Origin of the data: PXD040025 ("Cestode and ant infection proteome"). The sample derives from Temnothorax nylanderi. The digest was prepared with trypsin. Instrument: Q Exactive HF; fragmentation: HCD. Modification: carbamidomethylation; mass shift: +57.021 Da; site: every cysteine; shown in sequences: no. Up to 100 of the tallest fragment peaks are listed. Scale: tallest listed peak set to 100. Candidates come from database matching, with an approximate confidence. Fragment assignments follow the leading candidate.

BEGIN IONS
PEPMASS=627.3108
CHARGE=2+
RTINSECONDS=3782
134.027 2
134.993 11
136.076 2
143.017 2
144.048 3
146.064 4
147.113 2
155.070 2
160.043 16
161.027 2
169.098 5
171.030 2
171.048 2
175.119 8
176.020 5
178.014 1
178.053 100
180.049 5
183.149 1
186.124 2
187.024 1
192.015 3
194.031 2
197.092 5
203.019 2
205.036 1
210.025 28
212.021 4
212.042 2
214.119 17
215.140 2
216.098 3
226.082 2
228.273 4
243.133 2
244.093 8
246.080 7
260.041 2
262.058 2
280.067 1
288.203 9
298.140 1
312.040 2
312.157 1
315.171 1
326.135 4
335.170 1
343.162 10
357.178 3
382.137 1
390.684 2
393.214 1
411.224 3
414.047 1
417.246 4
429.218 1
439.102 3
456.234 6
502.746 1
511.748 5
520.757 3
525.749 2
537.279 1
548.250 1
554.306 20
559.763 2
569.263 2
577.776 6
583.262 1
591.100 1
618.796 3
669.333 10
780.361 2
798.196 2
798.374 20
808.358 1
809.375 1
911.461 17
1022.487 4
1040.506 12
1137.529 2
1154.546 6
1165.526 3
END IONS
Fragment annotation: 175.119 y_1; 186.124 a_2; 197.092 b_2-NH3; 214.119 b_2; 288.203 y_2; 315.171 a_3; 326.135 b_3-NH3; 335.170 y_5++; 343.162 b_3; 357.178 int NEL; 382.137 int EDH; 390.684 y_6-H2O++; 417.246 y_3; 456.234 y_7++; 511.748 y_8-H2O++; 520.757 y_8++; 537.279 y_4-NH3; 554.306 y_4; 569.263 y_9-NH3++; 577.776 y_9++; 618.796 precursor-NH3++; 669.333 y_5; 780.361 y_6-H2O; 798.374 y_6; 911.461 y_7; 1022.487 y_8-H2O; 1040.506 y_8; 1137.529 y_9-NH3; 1154.546 y_9
Candidates, best first: {"VNELEDHEIR": "99%"}
Molecular formula: C52H84N16O20; Calculated monoisotopic mass: 1252.6048 Da; Precursor mass error: +1.8 ppm; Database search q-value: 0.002; Precursor neutral mass: 1252.607 Da; Specificity: one end was not made by the enzyme; Residues whose order the peaks leave open: none